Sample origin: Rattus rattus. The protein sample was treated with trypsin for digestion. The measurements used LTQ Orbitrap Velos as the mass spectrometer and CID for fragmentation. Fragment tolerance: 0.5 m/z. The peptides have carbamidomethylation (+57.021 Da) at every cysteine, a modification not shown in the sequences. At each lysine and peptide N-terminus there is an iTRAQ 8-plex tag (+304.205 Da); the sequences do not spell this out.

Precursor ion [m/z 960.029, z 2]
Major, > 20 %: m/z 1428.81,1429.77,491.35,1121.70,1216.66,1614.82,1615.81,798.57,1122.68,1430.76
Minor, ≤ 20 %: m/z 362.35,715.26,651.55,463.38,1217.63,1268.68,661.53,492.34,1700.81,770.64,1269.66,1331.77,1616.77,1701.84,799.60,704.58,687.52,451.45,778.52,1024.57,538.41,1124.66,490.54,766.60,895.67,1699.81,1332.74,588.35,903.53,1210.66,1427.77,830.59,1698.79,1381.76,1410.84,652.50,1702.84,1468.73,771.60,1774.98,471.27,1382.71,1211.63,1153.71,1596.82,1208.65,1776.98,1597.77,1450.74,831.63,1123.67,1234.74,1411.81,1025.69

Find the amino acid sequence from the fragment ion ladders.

The 2+ precursor at m/z 960.029 corresponds to a neutral mass of 1918.043 Da.

y ladder from the C-terminus, baseline water + proton = 19.018:
y1 451.45: +432.43 = K(+304.21)
y2 538.41: +86.96 = S
y3 651.55: +113.14 = L/I
y4 766.60: +115.05 = D
y 1121.70: +355.10 = an unresolved gap
y 1234.74: +113.04 = L/I
y 1331.77: +97.03 = P
y 1428.81: +97.04 = P
Step from the final y ion to the whole peptide (MH+): 490.24 = possibly W, or A + D, or E + G, or S + V, after taking off the terminal +304.21 (order not shown)

b ladder (N-terminus first), start = proton (1.007):
b1 362.35: +361.34 = G with the terminal +304.21
b2 491.35: +129.00 = E
b3 588.35: +97.00 = P
b5 798.57: +210.22 = possibly L/I + P (order not shown)
b 1153.71: +355.14 = an unresolved gap
b 1268.68: +114.97 = D
b 1381.76: +113.08 = L/I
b 1468.73: +86.97 = S
MH+ minus water minus the last b ion: 432.31 = K(+304.21)

These steps get as far as GEPPL[355.14 Da]DLSK, leaving the gaps open. Read L as L or I.

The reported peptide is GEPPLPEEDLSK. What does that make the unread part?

355.14 = PEE (calculated 355.138)
Peptide mass: 1918.051 Da (calculated).

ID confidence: 99%
Fragment ions: 362.35 -> b1; 451.45 -> y1; 463.38 -> a2; 491.35 -> b2; 492.34 -> b2+i; 538.41 -> y2; 588.35 -> b3; 651.55 -> y3; 652.50 -> y3+i; 715.26 -> y10^2; 766.60 -> y4; 770.64 -> a5 or y11-H2O^2; 798.57 -> b5; 799.60 -> b5+i; 1121.70 -> y7; 1122.68 -> y7+i; 1153.71 -> b8; 1234.74 -> y8; 1268.68 -> b9; 1269.66 -> b9+i; 1331.77 -> y9; 1332.74 -> y9+i; 1381.76 -> b10; 1382.71 -> b10+i; 1410.84 -> y10-H2O; 1428.81 -> y10; 1429.77 -> y10+i; 1450.74 -> b11-H2O; 1468.73 -> b11